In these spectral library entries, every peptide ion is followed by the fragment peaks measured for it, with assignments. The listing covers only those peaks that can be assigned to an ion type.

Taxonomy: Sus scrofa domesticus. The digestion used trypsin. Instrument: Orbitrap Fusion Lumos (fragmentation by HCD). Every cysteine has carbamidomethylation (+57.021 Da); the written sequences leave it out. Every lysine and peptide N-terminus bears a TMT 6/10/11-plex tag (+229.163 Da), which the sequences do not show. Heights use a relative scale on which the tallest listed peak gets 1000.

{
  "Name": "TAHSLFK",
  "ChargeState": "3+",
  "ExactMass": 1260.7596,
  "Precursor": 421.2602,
  "peak_list": {"110.071": [670, "imm H"], "120.081": [83, "imm F"], "181.108": [15, "int AH-CO"], "209.103": [15, "int AH"], "225.098": [20, "int HS"], "230.170": [501, "intact tag"], "270.161": [235, "b3++"], "303.223": [90, "a1"], "304.671": [110, "b4-H2O++"], "313.677": [108, "b4++"], "331.218": [411, "b1"], "359.249": [12, "y1-NH3"], "374.260": [260, "a2"], "376.276": [403, "y1"], "384.245": [76, "b2-H2O"], "402.255": [1000, "b2"], "511.319": [81, "a3"], "523.344": [416, "y2"], "539.314": [99, "b3"], "598.351": [25, "a4"], "608.335": [32, "b4-H2O"], "626.346": [39, "b4"], "636.428": [65, "y3"], "705.450": [12, "y4-H2O"], "723.460": [50, "y4"]}
}
Match probability: 99%

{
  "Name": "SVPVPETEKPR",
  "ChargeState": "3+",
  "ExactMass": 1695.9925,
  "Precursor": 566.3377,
  "peak_list": {"158.092": [74, "y1-NH3"], "175.119": [373, "y1"], "230.170": [1000, "intact tag"], "255.145": [77, "y2-NH3"], "272.171": [116, "y2"], "315.218": [42, "y3++"], "317.202": [321, "b1"], "328.150": [31, "int PET"], "388.276": [160, "a2"], "398.260": [54, "b2-H2O"], "416.271": [700, "b2"], "430.264": [115, "y5++"], "513.323": [71, "b3"], "543.311": [241, "y7++"], "584.397": [78, "a4"], "588.355": [36, "int TEK"], "612.392": [229, "b4"], "629.428": [46, "y3"], "641.371": [57, "y9++"], "641.874": [67, "y9++ 13C"], "758.471": [34, "y4"], "814.450": [81, "int PETEK"], "859.518": [64, "y5"], "988.560": [34, "y6"], "1068.585": [65, "b8"], "1085.612": [323, "y7"], "1184.683": [34, "y8"], "1281.732": [62, "y9"], "1282.735": [72, "y9 13C"]}
}
Match probability: 99%